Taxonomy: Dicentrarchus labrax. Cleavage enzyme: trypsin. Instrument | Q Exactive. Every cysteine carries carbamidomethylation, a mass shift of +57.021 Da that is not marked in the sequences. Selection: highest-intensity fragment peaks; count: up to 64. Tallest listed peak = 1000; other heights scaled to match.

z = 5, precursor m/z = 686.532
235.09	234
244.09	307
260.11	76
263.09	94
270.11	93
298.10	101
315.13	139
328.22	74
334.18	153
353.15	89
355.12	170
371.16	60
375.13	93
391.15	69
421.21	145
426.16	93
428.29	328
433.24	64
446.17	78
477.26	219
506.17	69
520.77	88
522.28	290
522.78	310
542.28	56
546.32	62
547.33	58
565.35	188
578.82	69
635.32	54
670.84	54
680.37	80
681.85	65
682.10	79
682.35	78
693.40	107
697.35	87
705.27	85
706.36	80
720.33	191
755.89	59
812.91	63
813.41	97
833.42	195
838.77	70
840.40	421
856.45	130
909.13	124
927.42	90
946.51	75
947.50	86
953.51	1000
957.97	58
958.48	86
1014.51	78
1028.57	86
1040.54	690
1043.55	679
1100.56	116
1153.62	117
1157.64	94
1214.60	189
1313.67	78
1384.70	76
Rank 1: MMQDAGAPDGTLNVIHGQHAAVNFICDHPAIK, probability 90%
Mods: only the fixed ones | Formula: C147H230N44O45S3 | Monoisotopic mass: 3427.6224 Da | Explained intensity: 32% | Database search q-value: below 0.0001 | Precursor neutral mass: 3427.624 Da | Residues the ladder does not order: A5-A7, P8-V14, H16-A20, F24-I25, P29-K32
Peak identities:
428.29: y4
565.35: y5
680.37: y6
840.40: y7
1100.56: y9
1214.60: y10
1313.67: y11
1384.70: y12
957.97: y17²⁺
1014.51: y18²⁺
263.09: b2
391.15: b3
506.17: b4
705.27: b7
235.09: a2
244.09: internal DAG
270.11: internal PDG
315.13: internal QDA
371.16: internal PDGT
375.13: internal MQD
446.17: internal MQDA
958.48: y17²⁺ M+1
Another precursor seems to contribute: GYISPYFINTAK/2 at m/z 687.36, with b3 334.18, b4 421.21, y4 433.24, y5 546.32, y7 856.45, y8 953.51, y9 1040.54, y10 1153.62